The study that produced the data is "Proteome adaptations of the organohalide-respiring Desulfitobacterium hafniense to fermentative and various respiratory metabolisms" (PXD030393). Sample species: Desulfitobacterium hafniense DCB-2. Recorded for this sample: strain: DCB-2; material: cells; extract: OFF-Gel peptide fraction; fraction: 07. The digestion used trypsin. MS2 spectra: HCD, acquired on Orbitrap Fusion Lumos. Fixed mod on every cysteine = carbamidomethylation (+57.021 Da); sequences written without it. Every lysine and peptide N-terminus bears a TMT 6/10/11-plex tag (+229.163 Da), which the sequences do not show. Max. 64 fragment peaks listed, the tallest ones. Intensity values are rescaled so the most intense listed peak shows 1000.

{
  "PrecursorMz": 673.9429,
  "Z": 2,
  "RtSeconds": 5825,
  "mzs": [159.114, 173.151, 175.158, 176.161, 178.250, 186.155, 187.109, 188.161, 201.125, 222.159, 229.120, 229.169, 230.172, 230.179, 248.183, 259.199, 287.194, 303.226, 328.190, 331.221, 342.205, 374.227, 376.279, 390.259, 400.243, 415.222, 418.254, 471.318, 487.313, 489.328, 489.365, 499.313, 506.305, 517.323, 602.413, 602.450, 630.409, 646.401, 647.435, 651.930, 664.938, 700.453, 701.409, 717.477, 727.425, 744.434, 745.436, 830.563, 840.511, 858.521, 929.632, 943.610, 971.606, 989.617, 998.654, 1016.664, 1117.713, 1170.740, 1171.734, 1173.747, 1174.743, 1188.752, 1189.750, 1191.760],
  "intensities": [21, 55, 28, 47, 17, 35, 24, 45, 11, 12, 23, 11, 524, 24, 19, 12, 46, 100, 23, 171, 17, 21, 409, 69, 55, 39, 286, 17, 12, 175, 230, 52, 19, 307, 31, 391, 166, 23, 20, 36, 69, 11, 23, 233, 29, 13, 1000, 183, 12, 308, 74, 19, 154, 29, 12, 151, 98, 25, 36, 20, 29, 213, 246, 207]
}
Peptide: TSVIDIIK - 0.99
Calculated monoisotopic mass: 1345.8586 Da; Error: +9.3 ppm; Explained intensity: 79%; Bond coverage: 7 of 7; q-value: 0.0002; Protein's organism: Desulfitobacterium hafniense; Residues whose order the peaks leave open: none
Fragment matches: 745.44: b5; 230.17: cleaved tag; 376.28: y1; 602.45: y3; 858.52: b6; 517.32: b3; 418.25: b2; 717.48: y4; 489.37: y2; 830.56: y5; 489.33: a3; 331.22: b1; 630.41: b4; 971.61: b7; 1016.66: y7; 303.23: a1; 929.63: y6; 390.26: a2; 664.94: parent-H2O^2; 400.24: b2-H2O; 499.31: b3-H2O; 415.22: int(SVID); 602.41: a4; 727.43: b5-H2O; 187.11: int(SV); 229.12: int(ID); 328.19: int(VID); 159.11: int(SV-CO); 943.61: a7; 342.21: int(IDI); 840.51: b6-H2O; 998.65: y7-H2O; 700.45: y4-NH3; 201.13: int(ID-CO)